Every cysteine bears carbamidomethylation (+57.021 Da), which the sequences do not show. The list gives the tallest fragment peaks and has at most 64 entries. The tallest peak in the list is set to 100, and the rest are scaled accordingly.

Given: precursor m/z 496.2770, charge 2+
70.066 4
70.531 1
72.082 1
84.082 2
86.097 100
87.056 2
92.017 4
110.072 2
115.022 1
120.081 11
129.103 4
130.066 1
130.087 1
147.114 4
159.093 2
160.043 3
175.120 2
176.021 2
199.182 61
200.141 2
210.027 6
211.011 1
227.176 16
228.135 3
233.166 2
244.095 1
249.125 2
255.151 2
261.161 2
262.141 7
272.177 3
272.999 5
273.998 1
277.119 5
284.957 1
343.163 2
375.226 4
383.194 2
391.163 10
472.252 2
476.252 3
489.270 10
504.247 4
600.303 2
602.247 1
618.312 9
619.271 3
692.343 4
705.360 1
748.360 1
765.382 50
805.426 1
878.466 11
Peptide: LLFENLDK
Confidence: 0.99
Modifications: none
Mass error: +0.9 ppm
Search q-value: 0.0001
Ion assignments:
Imm-K-17 84.08
Imm-L/I 86.10
Imm-N 87.06
Imm-F 120.08
y1-18 129.10
y1-17 130.09
y1 147.11
a2 199.18
NL-28 internal 200.14
b2 227.18
NL internal 228.14
LF-28 internal 233.17
EN internal 244.10
FE-28 internal 249.13
LF internal 261.16
y2 262.14
FE internal 277.12
NLD internal 343.16
y3 375.23
y6(2+) 383.19
FEN internal 391.16
y4 489.27
LFEN internal 504.25
b5-17 600.30
y5 618.31
y6-17 748.36
y6 765.38
y7 878.47

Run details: Digestion: trypsin. MS instrument: Q Exactive.